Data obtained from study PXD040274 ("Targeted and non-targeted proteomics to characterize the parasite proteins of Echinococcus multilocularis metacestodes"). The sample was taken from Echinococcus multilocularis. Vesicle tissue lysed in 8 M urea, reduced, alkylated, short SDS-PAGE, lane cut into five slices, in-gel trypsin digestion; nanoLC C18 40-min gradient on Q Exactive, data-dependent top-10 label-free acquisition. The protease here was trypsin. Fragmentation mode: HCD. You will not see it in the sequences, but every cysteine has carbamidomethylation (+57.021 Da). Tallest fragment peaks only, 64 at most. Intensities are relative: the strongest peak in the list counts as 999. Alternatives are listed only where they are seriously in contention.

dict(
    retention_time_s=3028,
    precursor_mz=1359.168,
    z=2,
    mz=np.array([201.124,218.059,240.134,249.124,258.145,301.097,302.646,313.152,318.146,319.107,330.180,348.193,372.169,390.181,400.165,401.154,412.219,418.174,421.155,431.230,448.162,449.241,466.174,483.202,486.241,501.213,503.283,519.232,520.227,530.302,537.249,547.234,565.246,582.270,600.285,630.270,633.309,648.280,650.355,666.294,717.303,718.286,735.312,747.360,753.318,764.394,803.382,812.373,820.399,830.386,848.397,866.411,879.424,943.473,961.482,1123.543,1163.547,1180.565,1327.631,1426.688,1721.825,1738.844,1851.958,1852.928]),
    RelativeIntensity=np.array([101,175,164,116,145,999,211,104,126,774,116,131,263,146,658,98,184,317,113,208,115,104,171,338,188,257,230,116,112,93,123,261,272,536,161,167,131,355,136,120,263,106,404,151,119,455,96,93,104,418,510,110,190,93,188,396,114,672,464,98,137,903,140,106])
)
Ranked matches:
  CGTVFTSIIPTNVFGPFDNFNLEK, probability 99%
Modified residues: only the fixed ones
Bond coverage: 16 of 23
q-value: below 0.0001
Source protein: GDP-L-fucose synthase (EmuJ_000476900, A0A068Y5G1)
Precursor neutral mass: 2716.321 Da
Residues whose order the peaks leave open: C1-G2, P10-N12, P16-F17, N21-K24
Assigned peaks:
ion	m/z
y4	503.28
y5	650.36
y6	764.39
y7	879.42
y9	1123.54
y10	1180.57
y11	1327.63
y12	1426.69
y15	1738.84
b2	218.06
b3	319.11
b4	418.17
b5	565.25
b6	666.29
b7	753.32
b8	866.41
y2-H2O	258.15
y6-NH3	747.36
y10-NH3	1163.55
y15-NH3	1721.83
b3-H2O	301.10
b4-H2O	400.17
b5-H2O	547.23
b6-H2O	648.28
b7-H2O	735.31
b8-H2O	848.40
b9-H2O	961.48
a4	390.18
a5	537.25
int TV	201.12
int FT	249.12
int PTN	313.15
int TVF-H2O	330.18
int TVF	348.19
int PTNV	412.22
int TVFT	449.24